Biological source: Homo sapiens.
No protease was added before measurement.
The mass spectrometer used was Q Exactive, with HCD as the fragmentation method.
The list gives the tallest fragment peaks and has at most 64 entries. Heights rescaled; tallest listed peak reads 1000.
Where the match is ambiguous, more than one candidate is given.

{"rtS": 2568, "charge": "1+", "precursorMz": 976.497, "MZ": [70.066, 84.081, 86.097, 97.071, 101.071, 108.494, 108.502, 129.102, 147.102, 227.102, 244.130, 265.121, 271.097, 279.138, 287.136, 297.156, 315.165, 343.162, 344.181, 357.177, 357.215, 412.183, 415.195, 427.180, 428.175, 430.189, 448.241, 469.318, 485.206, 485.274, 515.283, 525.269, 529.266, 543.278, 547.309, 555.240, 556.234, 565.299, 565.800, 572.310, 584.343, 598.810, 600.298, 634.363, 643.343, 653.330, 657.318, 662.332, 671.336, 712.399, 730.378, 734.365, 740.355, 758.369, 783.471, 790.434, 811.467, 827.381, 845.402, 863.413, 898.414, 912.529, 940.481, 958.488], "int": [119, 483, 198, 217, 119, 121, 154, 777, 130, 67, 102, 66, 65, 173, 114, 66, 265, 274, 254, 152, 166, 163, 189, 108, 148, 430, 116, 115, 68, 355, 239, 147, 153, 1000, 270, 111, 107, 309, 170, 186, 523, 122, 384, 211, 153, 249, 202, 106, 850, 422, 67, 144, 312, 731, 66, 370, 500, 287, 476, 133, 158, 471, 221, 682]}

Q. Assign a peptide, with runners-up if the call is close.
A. GEKDLGASSL (99%)

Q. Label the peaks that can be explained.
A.
  84.081 K-NH3 immonium
  86.097 L/I immonium
  244.130 int. KD
  315.165 b3
  357.177 int. DLGA
  357.215 int. KDL
  430.189 b4
  515.283 a5
  525.269 b5-H2O
  543.278 b5
  547.309 y6
  600.298 b6
  643.343 a7
  653.330 b7-H2O
  662.332 y7
  671.336 b7
  730.378 a8
  740.355 b8-H2O
  758.369 b8
  790.434 y8
  827.381 b9-H2O
  845.402 b9
  958.488 p-H2O
Looks chimeric with: GEGVKLQVM[Oxidation] (1+), giving y2 265.121, b4 343.162, b6 584.343, y5 634.363, b7 712.399, b8 811.467